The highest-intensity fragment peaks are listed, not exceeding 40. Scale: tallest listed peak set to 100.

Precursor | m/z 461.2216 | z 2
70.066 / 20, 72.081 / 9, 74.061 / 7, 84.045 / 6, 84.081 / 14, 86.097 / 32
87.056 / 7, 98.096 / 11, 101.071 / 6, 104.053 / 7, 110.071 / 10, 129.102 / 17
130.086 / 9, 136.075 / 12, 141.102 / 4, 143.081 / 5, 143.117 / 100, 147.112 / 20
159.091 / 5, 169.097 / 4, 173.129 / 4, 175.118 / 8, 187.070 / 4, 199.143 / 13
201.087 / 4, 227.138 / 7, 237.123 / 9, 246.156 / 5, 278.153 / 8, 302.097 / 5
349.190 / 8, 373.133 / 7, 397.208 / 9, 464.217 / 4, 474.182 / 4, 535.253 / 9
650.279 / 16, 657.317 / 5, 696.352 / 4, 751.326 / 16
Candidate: (cam)-LTDADAMK
ID confidence: highly likely, 85%
Other possibilities: anything else (less likely, 15%)
PTMs: carbamidomethylation on the N-terminus
Protein: ATP synthase F(1) complex subunit alpha, mitochondrial (Atp5f1a, Q03265)
Species: Mus musculus
Measured neutral mass: 920.429 Da
Peak assignments: {"147.112": "y1", "278.153": "y2", "349.190": "y3", "464.217": "y4", "535.253": "y5", "650.279": "y6", "751.326": "y7", "129.102": "y1-H2O", "130.086": "y1-NH3", "143.117": "a1", "187.070": "DA internal", "302.097": "DAD internal", "373.133": "DADA internal", "74.061": "Imm-T", "84.081": "Imm-K-NH3", "86.097": "Imm-L/I", "104.053": "Imm-M"}

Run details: Source organism: Mus musculus. Sample details: genotype: wild type. Protease used: trypsin. Tandem mass spectra were obtained on Q Exactive Plus by means of HCD fragmentation.